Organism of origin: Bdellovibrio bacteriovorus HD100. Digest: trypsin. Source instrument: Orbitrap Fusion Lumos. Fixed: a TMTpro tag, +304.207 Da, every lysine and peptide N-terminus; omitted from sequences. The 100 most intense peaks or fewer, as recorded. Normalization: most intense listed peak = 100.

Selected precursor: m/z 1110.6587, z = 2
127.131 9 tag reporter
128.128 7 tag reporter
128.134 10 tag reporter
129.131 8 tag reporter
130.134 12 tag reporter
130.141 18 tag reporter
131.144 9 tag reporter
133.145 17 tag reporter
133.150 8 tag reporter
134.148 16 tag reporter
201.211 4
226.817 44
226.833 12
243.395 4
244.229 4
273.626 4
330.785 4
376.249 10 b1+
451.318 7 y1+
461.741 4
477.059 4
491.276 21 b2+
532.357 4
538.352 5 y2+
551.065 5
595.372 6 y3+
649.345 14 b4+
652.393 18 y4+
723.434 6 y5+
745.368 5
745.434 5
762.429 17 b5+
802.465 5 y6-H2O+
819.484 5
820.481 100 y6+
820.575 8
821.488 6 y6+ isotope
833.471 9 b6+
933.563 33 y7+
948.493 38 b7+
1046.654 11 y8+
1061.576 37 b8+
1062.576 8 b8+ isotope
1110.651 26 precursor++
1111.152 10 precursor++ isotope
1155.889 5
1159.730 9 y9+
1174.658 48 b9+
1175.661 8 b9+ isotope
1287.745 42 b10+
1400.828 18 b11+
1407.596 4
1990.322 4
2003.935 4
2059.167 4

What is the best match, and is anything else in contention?
ADGTLADLLILPAGGSK (almost certain, 99%)

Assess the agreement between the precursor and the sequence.
theoretical_mz=1110.6584; error=+0.3 ppm.

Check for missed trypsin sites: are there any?
Count: 0.

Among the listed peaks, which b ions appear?
b1, b2, b4, b5, b6, b7, b8, b9, b10 and b11.

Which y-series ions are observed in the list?
y1, y2, y3, y4, y5, y6, y7, y8 and y9.